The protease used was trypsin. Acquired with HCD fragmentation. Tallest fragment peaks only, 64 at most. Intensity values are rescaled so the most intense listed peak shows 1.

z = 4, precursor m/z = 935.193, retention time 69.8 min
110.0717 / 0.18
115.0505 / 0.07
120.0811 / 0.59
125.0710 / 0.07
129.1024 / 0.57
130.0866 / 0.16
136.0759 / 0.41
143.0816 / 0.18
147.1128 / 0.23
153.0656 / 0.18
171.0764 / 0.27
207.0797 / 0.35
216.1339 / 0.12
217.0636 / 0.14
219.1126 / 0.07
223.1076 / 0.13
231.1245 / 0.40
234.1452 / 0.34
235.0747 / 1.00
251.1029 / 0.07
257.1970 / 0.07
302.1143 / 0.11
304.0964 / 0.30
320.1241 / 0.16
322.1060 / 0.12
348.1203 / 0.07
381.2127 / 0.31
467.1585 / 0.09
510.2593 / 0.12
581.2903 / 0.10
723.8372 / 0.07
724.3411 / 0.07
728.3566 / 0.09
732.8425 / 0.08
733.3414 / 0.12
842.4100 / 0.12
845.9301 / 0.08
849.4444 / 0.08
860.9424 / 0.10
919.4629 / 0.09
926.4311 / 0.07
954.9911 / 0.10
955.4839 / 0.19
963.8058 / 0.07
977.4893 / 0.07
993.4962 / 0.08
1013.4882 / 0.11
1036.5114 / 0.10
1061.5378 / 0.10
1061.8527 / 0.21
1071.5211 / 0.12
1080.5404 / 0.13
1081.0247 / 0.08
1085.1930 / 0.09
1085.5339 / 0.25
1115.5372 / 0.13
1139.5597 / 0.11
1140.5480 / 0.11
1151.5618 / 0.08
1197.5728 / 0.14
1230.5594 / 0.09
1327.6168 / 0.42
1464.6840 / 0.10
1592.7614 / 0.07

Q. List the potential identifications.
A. M(+15.99)SSYAFFVQTC(+57.02)REEHKKKHPDSSVNFAEFSK
Confidence in the match: 99%
Also possible: -

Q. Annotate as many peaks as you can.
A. 110.0717: H immonium, 120.0811: F immonium, 129.1024: y1-H2O, 130.0866: y1-NH3, 136.0759: Y immonium, 147.1128: y1, 171.0764: b2-CH4SO, 207.0797: a2, 216.1339: y2-H2O, 217.0636: b2-H2O, 219.1126: AF internal, 223.1076: SY-CO internal, 234.1452: y2, 235.0747: b2, 251.1029: SY internal, 257.1970: KK internal, 304.0964: b3-H2O, 322.1060: b3, 381.2127: y3, 467.1585: b4-H2O, 510.2593: y4, 581.2903: y5, 723.8372: y13-H2O^2+, 724.3411: y13-NH3^2+, 728.3566: y6, 732.8425: y13^2+, 733.3414: y13^2+ M+1, 842.4100: y7, 860.9424: y15^2+, 993.4962: y17^2+, 1061.5378: y26^3+, 1085.1930: y27^3+, 1085.5339: y27^3+ M+1, 1115.5372: y10, 1139.5597: y28^3+, 1197.5728: y30^3+, 1230.5594: y11, 1327.6168: y12, 1464.6840: y13, 1592.7614: y14

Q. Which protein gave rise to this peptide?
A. High mobility group protein B2 (HMGB2, P26583), residues 13 to 43.